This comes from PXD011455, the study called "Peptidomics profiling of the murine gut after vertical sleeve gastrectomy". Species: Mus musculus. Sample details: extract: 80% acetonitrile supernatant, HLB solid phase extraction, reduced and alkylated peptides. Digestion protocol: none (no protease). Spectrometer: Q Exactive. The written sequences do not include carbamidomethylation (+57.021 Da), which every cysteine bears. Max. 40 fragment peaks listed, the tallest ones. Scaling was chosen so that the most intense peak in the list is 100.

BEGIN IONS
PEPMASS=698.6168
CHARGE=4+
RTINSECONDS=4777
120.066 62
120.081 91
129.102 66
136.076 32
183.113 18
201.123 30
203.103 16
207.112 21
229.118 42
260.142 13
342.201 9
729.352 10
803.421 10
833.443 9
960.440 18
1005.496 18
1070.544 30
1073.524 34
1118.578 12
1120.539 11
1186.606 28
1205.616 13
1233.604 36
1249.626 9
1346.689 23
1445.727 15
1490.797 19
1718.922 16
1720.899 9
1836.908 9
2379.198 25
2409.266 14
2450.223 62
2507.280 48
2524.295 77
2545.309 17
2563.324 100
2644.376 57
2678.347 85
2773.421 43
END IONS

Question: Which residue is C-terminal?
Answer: Residue: threonine (T).

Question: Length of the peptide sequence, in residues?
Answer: 24 residues.

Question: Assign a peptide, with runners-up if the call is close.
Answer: LDLAGRDLTDYLMKILTERGYSFT
Confidence: 99%

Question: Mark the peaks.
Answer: 120.066 (y_1), 120.081 (imm. F), 136.076 (imm. Y), 201.123 (a_2), 229.118 (b_2), 260.142 (internal MK), 342.201 (b_3), 803.421 (b_14^2), 960.440 (y_8), 1070.544 (b_10), 1073.524 (y_9), 1186.606 (y_10), 1205.616 (a_11), 1233.604 (b_11), 1346.689 (b_12), 1445.727 (y_12), 1718.922 (b_15), 1836.908 (y_15), 2379.198 (y_20), 2450.223 (y_21), 2507.280 (b_22-H2O), 2545.309 (y_22-H2O), 2563.324 (y_22), 2678.347 (y_23)

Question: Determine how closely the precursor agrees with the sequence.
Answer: Theoretical m/z = 698.6138, thus error = +4.3 ppm.

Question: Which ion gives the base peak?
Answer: The ion at m/z 2563.324 is y_22, corresponding to the last 22 residues (LAGRDLTDYLMKILTERGYSFT), charge 1+.